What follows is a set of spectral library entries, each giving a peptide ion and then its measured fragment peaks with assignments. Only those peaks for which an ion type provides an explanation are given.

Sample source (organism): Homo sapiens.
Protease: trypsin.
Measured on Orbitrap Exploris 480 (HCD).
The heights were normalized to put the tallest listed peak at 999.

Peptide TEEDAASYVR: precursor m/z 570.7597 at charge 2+
- 910.424: 999 = y8
- 892.414: 92 = y8-18
- 781.382: 413 = y7
- 666.358: 373 = y6
- 595.321: 341 = y5
- 524.281: 276 = y4
- 437.251: 115 = y3
- 360.139: 80 = b3
- 274.186: 88 = y2
- 259.091: 54 = internal-EE
- 231.097: 569 = b2
- 213.087: 51 = b2-18
- 203.102: 589 = a2
- 175.119: 188 = y1
- 159.076: 60 = internal-AS
Estimated confidence: secure